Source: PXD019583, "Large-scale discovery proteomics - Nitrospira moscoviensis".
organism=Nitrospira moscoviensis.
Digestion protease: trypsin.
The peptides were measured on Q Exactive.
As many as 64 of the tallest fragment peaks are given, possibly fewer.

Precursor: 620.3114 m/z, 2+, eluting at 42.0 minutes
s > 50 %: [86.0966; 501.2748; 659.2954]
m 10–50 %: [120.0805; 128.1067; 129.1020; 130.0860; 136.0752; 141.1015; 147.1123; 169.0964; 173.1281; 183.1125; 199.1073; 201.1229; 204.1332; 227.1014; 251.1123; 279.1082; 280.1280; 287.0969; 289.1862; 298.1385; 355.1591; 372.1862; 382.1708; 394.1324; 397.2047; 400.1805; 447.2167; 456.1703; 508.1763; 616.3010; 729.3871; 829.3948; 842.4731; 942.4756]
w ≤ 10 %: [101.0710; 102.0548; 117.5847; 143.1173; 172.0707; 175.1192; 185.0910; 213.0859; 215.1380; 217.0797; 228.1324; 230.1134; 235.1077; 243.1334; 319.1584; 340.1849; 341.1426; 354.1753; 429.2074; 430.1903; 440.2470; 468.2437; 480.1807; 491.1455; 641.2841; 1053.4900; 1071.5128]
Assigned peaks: y1 = 147.1123, y2 = 204.1332, y3 = 319.1584, y4 = 447.2167, y6 = 659.2954, y8 = 829.3948, y9 = 942.4756, y10 = 1071.5128, b2 = 169.0964, b3 = 298.1385, b5 = 468.2437, y1-H2O = 129.1020, y1-NH3 = 130.0860, y4-H2O = 429.2074, y4-NH3 = 430.1903, y6-H2O = 641.2841, b3-H2O = 280.1280, a2 = 141.1015, a5 = 440.2470, internal PEL = 340.1849, internal PDQ = 341.1426, internal PELG = 397.2047, internal PDQD = 456.1703, imm L/I = 86.0966, imm Q = 101.0710, imm E = 102.0548
Top candidate: APELGIPDQDGK
Certainty: confident
Mods: none
Calculated mass: 1238.6143 Da
Precursor mass error: -4.9 ppm
Protein's organism: Nitrospira moscoviensis
Order taken from the database: A1-P2, P7-D8